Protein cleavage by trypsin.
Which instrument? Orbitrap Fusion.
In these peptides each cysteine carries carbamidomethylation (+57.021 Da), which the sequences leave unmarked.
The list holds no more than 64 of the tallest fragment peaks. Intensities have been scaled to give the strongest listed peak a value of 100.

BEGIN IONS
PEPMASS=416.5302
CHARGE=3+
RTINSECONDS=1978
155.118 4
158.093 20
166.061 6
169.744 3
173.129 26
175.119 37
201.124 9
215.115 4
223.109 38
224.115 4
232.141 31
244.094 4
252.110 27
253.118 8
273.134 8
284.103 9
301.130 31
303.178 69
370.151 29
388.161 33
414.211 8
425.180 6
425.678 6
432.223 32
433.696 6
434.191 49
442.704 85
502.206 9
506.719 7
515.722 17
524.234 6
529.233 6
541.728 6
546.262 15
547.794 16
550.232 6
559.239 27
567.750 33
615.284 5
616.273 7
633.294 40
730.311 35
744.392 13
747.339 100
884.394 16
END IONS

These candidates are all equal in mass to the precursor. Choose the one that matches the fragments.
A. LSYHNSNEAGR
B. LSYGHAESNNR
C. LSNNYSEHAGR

Selected: A, LSYHNSNEAGR. The b and y ions that match come to 13 for A, 6 for B and 6 for C.

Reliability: 99%
Fragment assignments: 747.339 y7, 442.704 y8^2, 303.178 y3, 434.191 y8-NH3^2, 633.294 y6, 175.119 y1, 730.311 y7-NH3, 388.161 internal-SYH, 567.750 y10^2, 432.223 y4, 301.130 internal-YH, 232.141 y2, 370.151 internal-SYH-H2O, 252.110 internal-HN, 559.239 y10-NH3^2, 173.129 a2, 158.093 y1-NH3, 515.722 y9-NH3^2, 884.394 y8, 546.262 y5, 502.206 internal-SYHN, 201.124 b2, 414.211 y4-H2O, 273.134 internal-YH-CO, 616.273 y6-NH3, 433.696 y8-H2O^2, 524.234 y9^2, 529.233 y5-NH3, 615.284 b5, 244.094 internal-NE, 215.115 y2-NH3, 224.115 internal-HN-CO